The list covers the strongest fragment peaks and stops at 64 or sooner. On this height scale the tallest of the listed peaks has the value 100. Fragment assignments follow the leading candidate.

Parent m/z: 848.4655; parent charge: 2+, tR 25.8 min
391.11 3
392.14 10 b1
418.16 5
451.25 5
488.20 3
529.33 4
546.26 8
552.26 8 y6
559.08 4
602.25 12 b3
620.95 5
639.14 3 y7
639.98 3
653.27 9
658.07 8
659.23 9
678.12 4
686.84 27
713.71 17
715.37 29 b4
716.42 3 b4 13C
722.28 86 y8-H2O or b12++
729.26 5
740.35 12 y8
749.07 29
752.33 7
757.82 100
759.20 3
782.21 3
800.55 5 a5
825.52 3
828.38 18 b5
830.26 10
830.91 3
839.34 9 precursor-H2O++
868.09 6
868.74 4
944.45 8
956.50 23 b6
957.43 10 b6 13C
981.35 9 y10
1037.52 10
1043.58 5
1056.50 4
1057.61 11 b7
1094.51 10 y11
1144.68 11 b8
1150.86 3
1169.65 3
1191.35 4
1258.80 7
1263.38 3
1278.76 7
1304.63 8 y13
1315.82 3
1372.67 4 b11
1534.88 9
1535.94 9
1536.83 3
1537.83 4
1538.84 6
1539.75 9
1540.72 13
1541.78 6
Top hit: [+304.2054]-SPIILQTSNGGAAY
Match confidence: high
Mods: an iTRAQ 8-plex tag on the N-terminus
Formula: C68[13C]7H122N19[15N]O24
Precursor error: +1.1 ppm
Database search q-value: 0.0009
From protein: Fructose-bisphosphate aldolase (FBA1, P14540)
Taxon: Saccharomyces cerevisiae
Observed mass: 1694.916 Da
Order not fixed by the main ion series: P2-I3, N9-G11, A12-Y14

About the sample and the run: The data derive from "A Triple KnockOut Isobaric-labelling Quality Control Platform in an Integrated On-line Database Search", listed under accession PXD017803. Species sampled: Saccharomyces cerevisiae. Protein digestion was performed with trypsin. Fragmentation: CID. Fragments were measured at unit resolution, so match them within 0.5 m/z.